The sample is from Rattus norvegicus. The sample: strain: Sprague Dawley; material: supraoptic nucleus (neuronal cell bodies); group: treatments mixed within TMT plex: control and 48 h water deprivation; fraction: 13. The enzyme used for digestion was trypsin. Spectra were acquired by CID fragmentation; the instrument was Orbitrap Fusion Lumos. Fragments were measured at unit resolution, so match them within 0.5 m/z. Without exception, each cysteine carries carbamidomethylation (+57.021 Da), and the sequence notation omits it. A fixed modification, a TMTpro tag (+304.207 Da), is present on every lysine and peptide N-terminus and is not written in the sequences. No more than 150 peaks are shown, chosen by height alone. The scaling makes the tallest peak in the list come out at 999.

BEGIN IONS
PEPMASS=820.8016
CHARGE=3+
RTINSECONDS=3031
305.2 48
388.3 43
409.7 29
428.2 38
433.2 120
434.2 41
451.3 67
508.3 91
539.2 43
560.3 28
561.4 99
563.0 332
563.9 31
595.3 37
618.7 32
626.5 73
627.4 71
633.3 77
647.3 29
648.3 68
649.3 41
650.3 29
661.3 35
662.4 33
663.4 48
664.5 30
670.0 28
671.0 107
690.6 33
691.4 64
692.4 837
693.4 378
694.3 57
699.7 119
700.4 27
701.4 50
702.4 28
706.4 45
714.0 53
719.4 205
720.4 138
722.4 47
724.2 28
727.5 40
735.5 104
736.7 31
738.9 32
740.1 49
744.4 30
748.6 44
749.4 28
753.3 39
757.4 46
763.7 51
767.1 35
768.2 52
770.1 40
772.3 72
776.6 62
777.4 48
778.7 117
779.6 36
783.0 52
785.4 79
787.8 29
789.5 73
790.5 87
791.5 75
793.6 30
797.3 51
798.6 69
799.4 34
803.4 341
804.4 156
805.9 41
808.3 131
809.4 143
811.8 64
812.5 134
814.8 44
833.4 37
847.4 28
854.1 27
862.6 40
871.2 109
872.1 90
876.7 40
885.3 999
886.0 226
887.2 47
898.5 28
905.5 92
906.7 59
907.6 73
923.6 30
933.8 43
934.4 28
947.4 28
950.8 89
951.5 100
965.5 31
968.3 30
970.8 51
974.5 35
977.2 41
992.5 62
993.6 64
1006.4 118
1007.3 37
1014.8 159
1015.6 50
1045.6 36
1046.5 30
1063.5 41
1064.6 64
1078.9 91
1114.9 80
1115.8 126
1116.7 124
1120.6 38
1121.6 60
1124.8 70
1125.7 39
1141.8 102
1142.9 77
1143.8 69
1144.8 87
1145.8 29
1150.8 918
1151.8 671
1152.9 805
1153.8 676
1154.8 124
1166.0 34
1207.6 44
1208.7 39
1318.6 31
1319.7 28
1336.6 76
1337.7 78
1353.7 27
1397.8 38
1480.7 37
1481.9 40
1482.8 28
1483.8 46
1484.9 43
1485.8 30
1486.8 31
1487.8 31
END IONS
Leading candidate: QQSAVSSAGSEKPSGK, probability 99%
Calculated monoisotopic mass: 2459.3802 Da; Precursor mass error: +1.1 ppm; Explained intensity: 32%; Bonds covered: 13 of 15; Protein: Transcriptional regulator ATRX (Atrx, P70486); Position in protein: 15-30; Order not shown by the fragments: V5-S6, P13-S14
Matched peaks:
| m/z | ion |
|---|---|
| 885.3 | b12^2 |
| 692.4 | y4 |
| 693.4 | y4 isotope |
| 563.0 | y5^2 |
| 719.4 | b4 |
| 1014.8 | y15^2 |
| 433.2 | b1 |
| 699.7 | y8^2 |
| 778.7 | y10^2 |
| 671.0 | y7^2 or y15-18^3 |
| 561.4 | b2 |
| 905.5 | b6 |
| 508.3 | y2 |
| 950.8 | y14^2 |
| 790.5 | a5 |
| 1337.7 | b11 isotope |
| 1336.6 | b11 |
| 1124.8 | y5 |
| 648.3 | b3 |
| 451.3 | y1 |
| 992.5 | b7 |
| 1207.6 | b10 |
| 434.2 | b1 isotope |
| 1063.5 | b8 |
| 1125.7 | y5 isotope |
| 1208.7 | b10 isotope |
| 1397.8 | y8 |
| 1120.6 | b9 |